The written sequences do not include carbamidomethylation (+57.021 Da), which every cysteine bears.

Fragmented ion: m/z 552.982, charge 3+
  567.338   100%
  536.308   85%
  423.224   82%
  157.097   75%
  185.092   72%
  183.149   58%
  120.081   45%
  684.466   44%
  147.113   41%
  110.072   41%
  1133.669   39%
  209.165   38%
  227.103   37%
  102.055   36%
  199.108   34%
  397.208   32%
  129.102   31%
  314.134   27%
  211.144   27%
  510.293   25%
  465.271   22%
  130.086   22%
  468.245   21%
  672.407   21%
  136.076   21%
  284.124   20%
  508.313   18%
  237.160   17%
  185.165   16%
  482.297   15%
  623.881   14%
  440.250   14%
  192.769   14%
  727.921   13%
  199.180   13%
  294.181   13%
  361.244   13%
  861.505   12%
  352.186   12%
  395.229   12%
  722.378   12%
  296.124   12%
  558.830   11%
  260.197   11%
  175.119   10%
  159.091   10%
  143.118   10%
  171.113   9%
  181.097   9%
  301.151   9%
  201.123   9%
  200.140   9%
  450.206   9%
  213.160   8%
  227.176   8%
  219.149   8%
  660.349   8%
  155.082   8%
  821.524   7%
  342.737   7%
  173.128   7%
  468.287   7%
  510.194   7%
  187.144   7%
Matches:
* SPEPLPTNHPLLTLK 99%
Monoisotopic mass: 1655.9247 Da
Explained intensity: 59%
Backbone bonds with an ion: 10 of 14
Organism: Homo sapiens
Labelled peaks: 102.055 E immonium, 110.072 H immonium, 129.102 y1-18, 130.086 y1-17, 147.113 y1, 157.097 a2, 171.113 internal PT-28, 181.097 internal PT-18, 183.149 internal PL-28, 185.092 b2, 199.108 internal PT, 199.180 internal LL-28, 211.144 internal PL, 227.103 internal PE, 227.176 internal LL, 260.197 y2, 296.124 b3-18, 314.134 b3, 342.737 y6^2+, 361.244 y3, 450.206 internal PTNH, 468.287 y8^2+, 510.293 y9-17^2+, 558.830 y10-17^2+, 567.338 y10^2+, 623.881 y11^2+, 660.349 internal PLPTNH, 672.407 y12^2+, 684.466 y6, 722.378 b7, 727.921 y13-18^2+, 821.524 y7, 1133.669 y10

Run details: Sample from Homo sapiens. Conditions of this sample: material: saliva; clinical group: healthy; fraction: 8. Fragmentation method: HCD.